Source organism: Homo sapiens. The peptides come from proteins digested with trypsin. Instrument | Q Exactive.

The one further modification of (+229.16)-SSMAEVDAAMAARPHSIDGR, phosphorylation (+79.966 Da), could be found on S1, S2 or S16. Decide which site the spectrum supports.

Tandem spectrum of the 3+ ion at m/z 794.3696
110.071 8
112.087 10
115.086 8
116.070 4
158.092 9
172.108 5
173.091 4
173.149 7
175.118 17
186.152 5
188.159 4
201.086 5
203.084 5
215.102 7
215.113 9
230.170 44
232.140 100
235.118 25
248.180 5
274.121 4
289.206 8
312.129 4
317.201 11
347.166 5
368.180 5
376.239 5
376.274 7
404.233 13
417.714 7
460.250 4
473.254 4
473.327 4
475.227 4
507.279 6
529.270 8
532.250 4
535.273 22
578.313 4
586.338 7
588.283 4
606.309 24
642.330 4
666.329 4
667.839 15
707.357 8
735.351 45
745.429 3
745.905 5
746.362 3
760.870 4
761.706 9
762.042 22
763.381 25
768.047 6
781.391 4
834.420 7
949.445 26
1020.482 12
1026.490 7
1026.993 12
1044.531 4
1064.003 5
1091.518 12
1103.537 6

Localization to S16 is in line with b3 at 535.273, b4 at 606.309 and b5 at 735.351; localization to S2 is not. b3 at 535.273, b4 at 606.309 and b5 at 735.351 will fit S16 but will not fit S1. The modification lies on S16, hence (+229.16)-SSMAEVDAAMAARPHS(+79.97)IDGR.

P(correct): 0.99
Fragment ions: y2 = 232.140 | b5 = 735.351 | tag ion = 230.170 | b7 = 949.445 | y7-H3PO4 = 763.381 | int. PH = 235.118 | b4 = 606.309 | b3 = 535.273 | parent-H3PO4(3+) isotope = 762.042 | y1 = 175.118 | y13-H3PO4(2+) = 667.839 | b2 = 404.233 | b18-H3PO4(2+) isotope = 1026.993 | b8 = 1020.482 | b9 = 1091.518 | b1 = 317.201 | immonium R-NH3 = 112.087 | parent-H3PO4(3+) = 761.706 | y1-NH3 = 158.092 | y2-NH3 = 215.113 | y5-H3PO4 = 529.270 | a5 = 707.357 | a1 = 289.206 | immonium H = 110.071 | b6 = 834.420 | b18-H3PO4(2+) = 1026.490 | int. VD = 215.102 | a3 = 507.279 | int. AE = 201.086 | y3 = 347.166 | int. MA = 203.084 | a2 = 376.239 | b13(2+) = 760.870 | a4 = 578.313 | y4 = 460.250 | int. AE-CO = 173.091 | int. AAM = 274.121 | y6-H3PO4 = 666.329